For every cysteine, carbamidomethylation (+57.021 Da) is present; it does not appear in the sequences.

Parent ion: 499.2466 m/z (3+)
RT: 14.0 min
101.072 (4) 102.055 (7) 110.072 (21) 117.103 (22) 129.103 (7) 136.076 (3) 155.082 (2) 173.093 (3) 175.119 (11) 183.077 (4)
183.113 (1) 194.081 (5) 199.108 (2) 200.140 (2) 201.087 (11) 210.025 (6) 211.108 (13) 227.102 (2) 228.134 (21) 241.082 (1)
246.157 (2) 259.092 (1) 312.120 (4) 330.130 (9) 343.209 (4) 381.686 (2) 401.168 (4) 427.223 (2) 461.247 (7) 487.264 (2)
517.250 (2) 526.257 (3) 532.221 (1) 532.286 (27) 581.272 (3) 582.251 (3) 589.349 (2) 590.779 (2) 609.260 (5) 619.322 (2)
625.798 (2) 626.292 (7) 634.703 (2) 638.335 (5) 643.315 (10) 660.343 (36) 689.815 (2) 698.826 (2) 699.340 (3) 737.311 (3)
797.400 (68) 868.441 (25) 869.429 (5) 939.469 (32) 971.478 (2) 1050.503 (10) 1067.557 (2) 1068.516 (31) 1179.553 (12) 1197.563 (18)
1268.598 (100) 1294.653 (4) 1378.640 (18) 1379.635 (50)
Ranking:
1. VQAEEAAHQASQAR, 99%
Elemental formula: C60H98N22O23 | Monoisotopic mass: 1494.7175 Da | Intensity explained: 85% | Source protein: TolA, putative (ACA1_061470, L8GWT1) | Protein positions: 316-329 | Organism: Acanthamoeba castellanii | Order not fixed by the main ion series: S11-Q12
Annotation:
y1 175.12
y2 246.16
y4 461.25
y5 532.29
y6 660.34
y7 797.40
y8 868.44
y9 939.47
y10 1068.52
y11 1197.56
y12 1268.60
y13^2 698.83
b2 228.13
b7 699.34
b12^2 625.80
y6-NH3 643.32
y10-H2O 1050.50
y10-NH3^2 526.26
y11-H2O 1179.55
y11-NH3^2 590.78
y12-NH3^2 626.29
y13-H2O 1378.64
y13-NH3 1379.64
b2-NH3 211.11
a2 200.14
int(AE-CO) 173.09
int(AE-H2O) 183.08
int(AE) 201.09
int(EE-H2O) 241.08
int(EE) 259.09
int(AEE-H2O) 312.12
int(AEE) 330.13
int(AEEA) 401.17
Imm-Q 101.07
Imm-E 102.06
Imm-H 110.07

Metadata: The material is from Acanthamoeba castellanii str. Neff. Proteomic identification of cyst wall proteins of Acanthamoeba castellanii from purified mature cyst walls. Biological replicates were digested in solution or in gel with trypsin or chymotrypsin and analysed by LC-MS/MS to identify lectin families. Experimental condition: strain: Neff; material: purified mature cyst walls. Proteins were subjected to digestion with trypsin.